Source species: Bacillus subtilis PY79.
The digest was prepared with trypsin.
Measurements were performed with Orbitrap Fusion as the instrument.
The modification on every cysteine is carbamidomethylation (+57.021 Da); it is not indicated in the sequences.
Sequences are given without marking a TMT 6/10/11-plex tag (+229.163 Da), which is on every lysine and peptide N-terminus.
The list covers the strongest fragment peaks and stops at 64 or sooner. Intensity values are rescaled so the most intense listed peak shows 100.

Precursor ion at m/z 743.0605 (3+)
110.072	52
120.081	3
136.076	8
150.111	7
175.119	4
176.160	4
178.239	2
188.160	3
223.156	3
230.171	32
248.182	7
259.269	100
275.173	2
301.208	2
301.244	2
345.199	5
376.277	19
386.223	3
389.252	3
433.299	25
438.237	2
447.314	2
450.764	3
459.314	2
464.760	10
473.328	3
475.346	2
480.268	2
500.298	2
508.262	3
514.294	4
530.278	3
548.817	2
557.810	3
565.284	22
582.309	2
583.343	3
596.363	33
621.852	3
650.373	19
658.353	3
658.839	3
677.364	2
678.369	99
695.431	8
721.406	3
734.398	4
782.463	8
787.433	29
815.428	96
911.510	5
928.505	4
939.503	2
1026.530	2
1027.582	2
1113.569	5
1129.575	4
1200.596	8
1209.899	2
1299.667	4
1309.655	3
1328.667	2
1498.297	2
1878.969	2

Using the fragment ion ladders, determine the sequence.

The neutral mass calculated from the precursor m/z 743.0605 and charge 3+ is 2226.160 Da.

y ions in order from the C-terminus, measured from water plus a proton (19.018):
y1 376.277: +357.259 = K(+229.16)
y2 433.299: +57.022 = G
y3 596.363: +163.064 = Y
y4 695.431: +99.068 = V
y5 782.463: +87.032 = S
y6 911.510: +129.047 = E
y7 1026.530: +115.020 = D
y8 1113.569: +87.039 = S
y9 1200.596: +87.027 = S
y10 1299.667: +99.071 = V
MH+ exceeds the last y ion by 927.50, corresponding to unidentified residues

In the b series, reading runs from the N-terminus and begins at a proton (1.007):
b1 345.199: +344.192 = D with the terminal +229.16
b2 508.262: +163.063 = Y
b3 565.284: +57.022 = G
b4 678.369: +113.085 = L/I
b5 815.428: +137.059 = H
b6 928.505: +113.077 = L/I
b7 1027.582: +99.077 = V

Result: DYGLHIVSSDESVYGK, 2226.157 Da (calculated). Telling L from I takes more than these masses.

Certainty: high
Fragment matches:
376.28  y1
433.30  y2
596.36  y3
695.43  y4
782.46  y5
911.51  y6
1026.53  y7
1113.57  y8
1200.60  y9
1299.67  y10
345.20  b1
508.26  b2
565.28  b3
678.37  b4
815.43  b5
928.51  b6
464.76  b6^2
1027.58  b7
514.29  b7^2
557.81  b8^2
658.84  b10^2
480.27  a2
650.37  a4
787.43  a5
110.07  imm H
136.08  imm Y
230.17  cleaved tag